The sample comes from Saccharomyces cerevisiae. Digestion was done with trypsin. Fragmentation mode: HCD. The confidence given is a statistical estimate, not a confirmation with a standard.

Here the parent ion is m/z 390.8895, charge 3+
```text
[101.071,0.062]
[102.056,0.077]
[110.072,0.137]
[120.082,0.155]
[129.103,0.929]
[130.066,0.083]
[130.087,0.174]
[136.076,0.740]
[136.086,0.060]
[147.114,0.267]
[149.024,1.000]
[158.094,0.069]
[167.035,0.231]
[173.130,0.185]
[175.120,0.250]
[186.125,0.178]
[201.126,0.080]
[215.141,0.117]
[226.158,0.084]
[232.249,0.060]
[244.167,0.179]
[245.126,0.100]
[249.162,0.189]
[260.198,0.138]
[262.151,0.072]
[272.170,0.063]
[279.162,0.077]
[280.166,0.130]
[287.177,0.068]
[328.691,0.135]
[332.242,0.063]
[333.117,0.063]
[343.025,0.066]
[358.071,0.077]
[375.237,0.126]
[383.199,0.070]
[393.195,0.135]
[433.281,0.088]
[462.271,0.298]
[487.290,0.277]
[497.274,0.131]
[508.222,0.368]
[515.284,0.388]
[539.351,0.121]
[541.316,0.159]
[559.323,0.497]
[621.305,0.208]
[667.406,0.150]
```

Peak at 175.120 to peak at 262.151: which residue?
Gap 87.031: serine (S), residue mass 87.032.

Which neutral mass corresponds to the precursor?
1169.647 Da [(m/z − 1.00728) × 3].

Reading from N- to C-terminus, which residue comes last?
That is arginine (R).

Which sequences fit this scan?
#1 KASLDPPSISR (prob. 99%)

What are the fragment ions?
- 559.323: y5
- 515.284: b5
- 462.271: y4
- 487.290: a5
- 175.120: y1
- 541.316: y5-H2O
- 328.691: y6++
- 497.274: b5-H2O
- 280.166: y5++
- 375.237: y3
- 245.126: y2-NH3
- 262.151: y2
- 158.094: y1-NH3

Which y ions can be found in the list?
y1, y2, y3, y4, y5 and y6.

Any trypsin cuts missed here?
Cleavage did not occur after K1; the total is 1.